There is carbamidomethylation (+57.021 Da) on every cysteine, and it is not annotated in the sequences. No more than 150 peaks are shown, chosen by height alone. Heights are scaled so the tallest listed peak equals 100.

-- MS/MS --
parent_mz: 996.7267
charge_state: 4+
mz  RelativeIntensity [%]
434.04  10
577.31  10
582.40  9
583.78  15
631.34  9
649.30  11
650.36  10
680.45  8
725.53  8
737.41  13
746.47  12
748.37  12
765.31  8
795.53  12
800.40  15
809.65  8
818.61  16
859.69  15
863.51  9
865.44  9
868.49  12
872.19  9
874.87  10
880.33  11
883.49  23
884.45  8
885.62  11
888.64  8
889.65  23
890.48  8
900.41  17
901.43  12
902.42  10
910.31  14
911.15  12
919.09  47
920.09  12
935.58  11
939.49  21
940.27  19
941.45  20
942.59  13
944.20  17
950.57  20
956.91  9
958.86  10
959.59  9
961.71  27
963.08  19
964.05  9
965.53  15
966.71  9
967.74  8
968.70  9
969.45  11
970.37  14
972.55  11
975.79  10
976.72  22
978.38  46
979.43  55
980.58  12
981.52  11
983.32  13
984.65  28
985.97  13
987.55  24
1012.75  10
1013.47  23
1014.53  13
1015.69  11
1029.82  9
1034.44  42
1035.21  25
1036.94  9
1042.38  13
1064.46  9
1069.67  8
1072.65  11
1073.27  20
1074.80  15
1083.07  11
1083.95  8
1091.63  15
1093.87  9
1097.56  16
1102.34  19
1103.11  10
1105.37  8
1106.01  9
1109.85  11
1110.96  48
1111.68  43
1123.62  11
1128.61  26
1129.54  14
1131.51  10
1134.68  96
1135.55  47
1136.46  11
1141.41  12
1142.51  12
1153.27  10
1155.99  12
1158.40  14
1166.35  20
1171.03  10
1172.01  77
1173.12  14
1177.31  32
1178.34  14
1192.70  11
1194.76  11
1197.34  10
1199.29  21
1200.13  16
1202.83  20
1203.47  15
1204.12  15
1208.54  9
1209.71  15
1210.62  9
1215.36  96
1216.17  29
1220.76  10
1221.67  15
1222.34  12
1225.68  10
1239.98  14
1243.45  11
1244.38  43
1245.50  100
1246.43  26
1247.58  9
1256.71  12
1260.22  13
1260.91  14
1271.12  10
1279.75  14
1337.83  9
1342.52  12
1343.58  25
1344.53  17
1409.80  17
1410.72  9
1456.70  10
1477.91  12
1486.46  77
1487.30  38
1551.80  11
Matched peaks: 631.34 y5 | 919.09 y14^2+ | 1091.63 y17^2+ | 1199.29 y19^2+ | 1486.46 y24^2+ | 1245.50 y32^3+ | 680.45 b7 | 737.41 b8 | 900.41 b9 | 1013.47 b10 | 959.59 b18^2+ | 1074.80 b20^2+ | 1409.80 y10 or b26^2+ | 901.43 b9 isotope | 1014.53 b10 isotope
Suggested sequence: HLASGLTGYIPSNYISKDDDTPQTQDWWYNVDRK 0.99
Molecular formula: C178H259N47O58 | Bonds covered: 10 of 33 | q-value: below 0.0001 | Measured neutral mass: 3982.878 Da | Order not shown by the fragments: H1-L2, A3-T7, P11-I15, S16-K17, T21-Y29, N30-K34

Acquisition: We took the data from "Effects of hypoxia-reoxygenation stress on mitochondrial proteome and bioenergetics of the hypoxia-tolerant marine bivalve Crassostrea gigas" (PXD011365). The sample is from Magallana gigas. Experimental condition: material: gill mitochondria; extract: phosphoprotein-enriched mitochondrial proteins. Digestion enzyme: trypsin. Fragment masses are of low resolution, good to about 0.5 m/z.